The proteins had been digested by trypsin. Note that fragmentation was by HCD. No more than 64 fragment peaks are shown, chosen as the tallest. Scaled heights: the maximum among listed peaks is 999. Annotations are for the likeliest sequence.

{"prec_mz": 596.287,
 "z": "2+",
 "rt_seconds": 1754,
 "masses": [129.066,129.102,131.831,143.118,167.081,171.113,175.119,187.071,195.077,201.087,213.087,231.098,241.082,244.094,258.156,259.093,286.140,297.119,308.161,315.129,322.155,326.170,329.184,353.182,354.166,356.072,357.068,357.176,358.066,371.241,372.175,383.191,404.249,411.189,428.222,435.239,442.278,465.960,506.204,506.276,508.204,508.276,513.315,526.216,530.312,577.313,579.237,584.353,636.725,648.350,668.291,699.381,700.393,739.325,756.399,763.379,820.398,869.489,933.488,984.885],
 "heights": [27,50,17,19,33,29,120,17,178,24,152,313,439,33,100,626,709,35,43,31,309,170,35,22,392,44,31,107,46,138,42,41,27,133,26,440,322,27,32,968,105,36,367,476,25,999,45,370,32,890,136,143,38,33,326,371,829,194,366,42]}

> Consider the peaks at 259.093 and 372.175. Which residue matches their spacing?
The gap comes to 113.082. The residue that fits is leucine or isoleucine (L/I), residue mass 113.084.

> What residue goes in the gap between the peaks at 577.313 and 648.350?
For a gap of 71.037, the match is alanine (A), with residue mass 71.037.

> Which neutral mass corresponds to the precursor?
The calculation (m/z − 1.00728) × 2 returns 1190.559 Da.

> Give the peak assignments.
y(1) = 175.119; y(2) = 322.155; y(3) = 435.239; y(4) = 506.276; y(5) = 577.313; y(6) = 648.350; y(7) = 763.379; y(8) = 820.398; y(9) = 933.488; b(2) = 259.093; b(3) = 372.175; y(2)-CH4SO = 258.156; y(3)-CH4SO = 371.241; y(4)-CH4SO = 442.278; y(5)-CH4SO = 513.315; y(6)-CH4SO = 584.353; y(7)-CH4SO = 699.381; y(8)-CH4SO = 756.399; y(9)-CH4SO = 869.489; b(2)-H2O = 241.082; b(3)-H2O = 354.166; b(4)-H2O = 411.189; b(5)-H2O = 526.216; b(7)-H2O = 668.291; b(8)-H2O = 739.325; a(2) = 231.098; int. LG-CO = 143.118; int. LG = 171.113; int. DA = 187.071; int. GDA = 244.094; int. LGD = 286.140; int. GDAA = 315.129; int. LGDA = 357.176

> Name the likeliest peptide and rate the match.
EELGDAAAIM(ox)R
How sure: 99%
Could also be: none

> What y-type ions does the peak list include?
y1, y2, y3, y4, y5, y6, y7, y8 and y9.